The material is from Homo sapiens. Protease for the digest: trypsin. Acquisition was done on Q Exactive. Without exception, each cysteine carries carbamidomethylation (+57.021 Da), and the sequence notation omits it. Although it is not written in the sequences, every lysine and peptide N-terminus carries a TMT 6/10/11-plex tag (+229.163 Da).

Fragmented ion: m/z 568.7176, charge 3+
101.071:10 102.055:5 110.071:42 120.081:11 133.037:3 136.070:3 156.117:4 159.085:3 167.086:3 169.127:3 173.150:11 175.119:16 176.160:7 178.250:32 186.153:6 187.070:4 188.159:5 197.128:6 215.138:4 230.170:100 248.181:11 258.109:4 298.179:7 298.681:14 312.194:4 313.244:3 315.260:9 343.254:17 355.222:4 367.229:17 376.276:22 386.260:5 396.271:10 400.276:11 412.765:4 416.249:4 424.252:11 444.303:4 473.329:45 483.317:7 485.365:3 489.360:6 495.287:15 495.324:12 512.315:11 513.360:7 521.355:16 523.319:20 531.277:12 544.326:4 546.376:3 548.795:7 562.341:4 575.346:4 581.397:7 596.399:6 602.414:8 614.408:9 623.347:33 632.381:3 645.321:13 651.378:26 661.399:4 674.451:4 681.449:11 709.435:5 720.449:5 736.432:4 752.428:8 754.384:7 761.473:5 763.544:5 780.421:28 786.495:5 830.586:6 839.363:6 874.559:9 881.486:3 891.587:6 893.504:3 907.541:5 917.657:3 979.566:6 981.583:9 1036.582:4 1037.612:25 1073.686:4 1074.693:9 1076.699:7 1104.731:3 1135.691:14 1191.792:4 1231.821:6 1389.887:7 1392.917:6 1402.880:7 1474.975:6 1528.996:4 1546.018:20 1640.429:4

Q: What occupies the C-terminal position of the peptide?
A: Lysine, symbol K.

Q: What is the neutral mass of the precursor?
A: That works out to 1703.131 Da: (m/z − 1.00728) × 3.

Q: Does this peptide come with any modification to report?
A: No.

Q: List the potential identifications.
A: LGLTFLKPK
Reliability: near certain

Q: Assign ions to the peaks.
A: F immonium at 120.081, intact tag at 230.170, a1 at 315.260, b1 at 343.254, y1 at 376.276, b2 at 400.276, y2 at 473.329, a3 at 485.365, b3 at 513.360, y6++ at 596.399, b4 at 614.408, y8++ at 681.449, b5 at 761.473, y3 at 830.586, b6 at 874.559, y6 at 1191.792, b7 at 1231.821

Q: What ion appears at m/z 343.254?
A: m/z 343.254 is assigned as b1, that is, the first residue (L), charge 1+.